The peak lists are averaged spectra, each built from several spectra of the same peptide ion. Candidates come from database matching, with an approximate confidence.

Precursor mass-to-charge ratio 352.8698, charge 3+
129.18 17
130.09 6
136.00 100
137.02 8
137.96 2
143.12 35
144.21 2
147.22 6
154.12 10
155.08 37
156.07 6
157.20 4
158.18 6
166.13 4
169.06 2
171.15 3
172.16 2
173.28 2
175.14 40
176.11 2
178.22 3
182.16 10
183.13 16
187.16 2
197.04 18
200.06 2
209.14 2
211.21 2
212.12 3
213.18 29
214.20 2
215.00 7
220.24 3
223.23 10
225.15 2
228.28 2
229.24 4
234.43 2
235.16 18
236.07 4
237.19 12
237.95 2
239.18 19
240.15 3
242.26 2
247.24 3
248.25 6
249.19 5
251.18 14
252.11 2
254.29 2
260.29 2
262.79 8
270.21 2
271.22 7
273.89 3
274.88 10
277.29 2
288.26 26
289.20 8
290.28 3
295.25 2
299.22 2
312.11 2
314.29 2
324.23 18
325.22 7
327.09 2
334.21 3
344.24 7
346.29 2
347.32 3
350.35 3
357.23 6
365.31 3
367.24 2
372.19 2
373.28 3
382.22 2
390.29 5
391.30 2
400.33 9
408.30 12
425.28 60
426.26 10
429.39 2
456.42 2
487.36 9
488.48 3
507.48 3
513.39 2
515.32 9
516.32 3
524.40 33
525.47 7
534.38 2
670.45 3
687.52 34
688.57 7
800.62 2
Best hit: QAGLYVHLR (very high, 99%)
Mods: none | Elemental formula: C48H77N15O12 | Explained intensity: 53%
Fragment assignments: 175.14 y1, 288.26 y2, 425.28 y3, 213.18 y3 2+, 524.40 y4, 262.79 y4 2+, 687.52 y5, 344.24 y5 2+, 200.06 b2, 129.18 b3 2+, 158.18 y1-NH3, 271.22 y2-NH3, 408.30 y3-NH3, 182.16 b2-H2O, 183.13 b2-NH3, 239.18 b3-H2O, 515.32 b5-H2O, 136.00 Y immonium, 426.26 y3 M+1, 525.47 y4 M+1, 688.57 y5 M+1

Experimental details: The sample material stems from Zea mays. Acquired with HCD fragmentation. Fragments were measured at unit resolution, so match them within 0.5 m/z.